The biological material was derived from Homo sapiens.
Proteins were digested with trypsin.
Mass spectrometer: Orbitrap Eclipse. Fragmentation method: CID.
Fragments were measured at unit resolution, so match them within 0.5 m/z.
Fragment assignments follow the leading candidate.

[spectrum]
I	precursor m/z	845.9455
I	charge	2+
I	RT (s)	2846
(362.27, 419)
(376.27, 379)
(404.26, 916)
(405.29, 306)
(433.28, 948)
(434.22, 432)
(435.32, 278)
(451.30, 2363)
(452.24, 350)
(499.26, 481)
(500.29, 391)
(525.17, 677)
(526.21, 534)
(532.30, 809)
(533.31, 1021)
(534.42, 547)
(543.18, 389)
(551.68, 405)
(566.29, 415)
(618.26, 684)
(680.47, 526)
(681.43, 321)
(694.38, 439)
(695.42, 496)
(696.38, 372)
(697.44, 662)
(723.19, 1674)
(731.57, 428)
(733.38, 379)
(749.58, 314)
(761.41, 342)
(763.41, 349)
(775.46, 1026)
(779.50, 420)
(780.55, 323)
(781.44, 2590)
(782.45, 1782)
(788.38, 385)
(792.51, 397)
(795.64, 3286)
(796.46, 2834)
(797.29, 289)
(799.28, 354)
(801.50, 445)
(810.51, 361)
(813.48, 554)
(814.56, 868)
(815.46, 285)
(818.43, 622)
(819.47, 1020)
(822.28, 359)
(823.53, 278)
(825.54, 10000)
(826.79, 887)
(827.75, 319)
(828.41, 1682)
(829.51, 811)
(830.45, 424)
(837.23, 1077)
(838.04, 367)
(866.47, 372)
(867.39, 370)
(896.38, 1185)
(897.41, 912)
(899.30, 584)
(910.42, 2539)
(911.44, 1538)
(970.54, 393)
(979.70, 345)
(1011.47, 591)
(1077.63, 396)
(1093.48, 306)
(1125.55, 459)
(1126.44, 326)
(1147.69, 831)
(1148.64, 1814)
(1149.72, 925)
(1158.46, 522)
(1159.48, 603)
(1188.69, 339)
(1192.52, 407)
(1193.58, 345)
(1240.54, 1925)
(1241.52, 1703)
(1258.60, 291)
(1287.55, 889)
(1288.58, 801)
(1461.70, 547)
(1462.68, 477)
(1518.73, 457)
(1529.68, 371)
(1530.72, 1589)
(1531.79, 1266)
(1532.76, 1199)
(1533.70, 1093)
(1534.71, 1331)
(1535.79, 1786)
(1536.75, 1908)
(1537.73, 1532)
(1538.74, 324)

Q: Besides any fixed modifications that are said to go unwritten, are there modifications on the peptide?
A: Yes. On the peptide: a TMTpro tag on the N-terminus and a TMTpro tag on K9.

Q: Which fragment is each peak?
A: y1 at 451.30 | y2 at 566.29 | y3 at 694.38 | y4 at 781.44 | y5 at 896.38 | y6 at 1011.47 | y7 at 1158.46 | y8 at 1287.55 | b1 at 404.26 | b2 at 533.31 | b3 at 680.47 | b4 at 795.64 | b5 at 910.42 | b7 at 1125.55 | b8 at 1240.54 | y1-H2O at 433.28 | y4-H2O at 763.41 | a1 at 376.27 | p-H2O(2+) at 837.23 | b1+i at 405.29 | y1+i at 452.24 | b5+i at 911.44 | b7+i at 1126.44 | b8+i at 1241.52 | y8+i at 1288.58

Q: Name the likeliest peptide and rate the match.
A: (tmtpro)-VEFDDSQDK(tmtpro)
Match confidence: 99%
Other possibilities: none

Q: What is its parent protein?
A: Carbonic anhydrase 2 (CA2, P00918), residues 68 to 76.

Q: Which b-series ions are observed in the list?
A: b1, b2, b3, b4, b5, b7 and b8.

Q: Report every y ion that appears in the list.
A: y1, y2, y3, y4, y5, y6, y7 and y8.